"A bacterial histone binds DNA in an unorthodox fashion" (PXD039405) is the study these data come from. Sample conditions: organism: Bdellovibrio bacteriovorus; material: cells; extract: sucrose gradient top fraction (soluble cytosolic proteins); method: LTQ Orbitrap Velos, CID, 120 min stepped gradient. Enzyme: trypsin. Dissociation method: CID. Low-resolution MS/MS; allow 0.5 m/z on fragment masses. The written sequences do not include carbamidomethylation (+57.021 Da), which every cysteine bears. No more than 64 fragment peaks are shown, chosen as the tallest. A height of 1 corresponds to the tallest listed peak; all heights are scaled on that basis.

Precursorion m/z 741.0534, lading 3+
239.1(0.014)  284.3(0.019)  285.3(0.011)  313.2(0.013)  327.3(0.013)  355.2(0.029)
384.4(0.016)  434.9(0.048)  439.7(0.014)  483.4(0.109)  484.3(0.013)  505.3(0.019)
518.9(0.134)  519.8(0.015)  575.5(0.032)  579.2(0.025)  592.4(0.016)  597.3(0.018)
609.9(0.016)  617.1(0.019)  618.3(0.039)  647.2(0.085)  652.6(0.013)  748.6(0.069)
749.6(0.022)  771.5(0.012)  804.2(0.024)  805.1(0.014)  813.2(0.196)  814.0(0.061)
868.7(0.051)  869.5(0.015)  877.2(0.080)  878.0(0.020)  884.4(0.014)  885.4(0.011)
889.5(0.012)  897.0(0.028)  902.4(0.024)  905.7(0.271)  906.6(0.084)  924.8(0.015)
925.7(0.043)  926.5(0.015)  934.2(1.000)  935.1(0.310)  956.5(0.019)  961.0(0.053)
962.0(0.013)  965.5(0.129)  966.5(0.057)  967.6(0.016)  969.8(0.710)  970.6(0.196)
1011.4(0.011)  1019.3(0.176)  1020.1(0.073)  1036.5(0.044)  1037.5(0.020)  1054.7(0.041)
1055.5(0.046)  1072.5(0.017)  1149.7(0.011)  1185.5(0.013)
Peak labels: 618.3 [y5]; 434.9 [y7++]; 965.5 [y8]; 483.4 [y8++]; 1036.5 [y9]; 518.9 [y9++]; 575.5 [y10++]; 748.6 [y13++]; 813.2 [y14++]; 877.2 [y15++]; 905.7 [y16++]; 934.2 [y17++]; 969.8 [y18++]; 1019.3 [y19++]; 1054.7 [y20++]; 355.2 [b4]; 1055.5 [b11-NH3]; 966.5 [y8 isotope]; 1037.5 [y9 isotope]
Best match: IAVAGGQENMTLAPHLLENSR (confident)
PTMs: none; Formula: C94H157N29O31S; Matched intensity: 68%; Bonds covered: 13 of 20; Residues the ladder does not order: N9-T11, H15-L16, L17-R21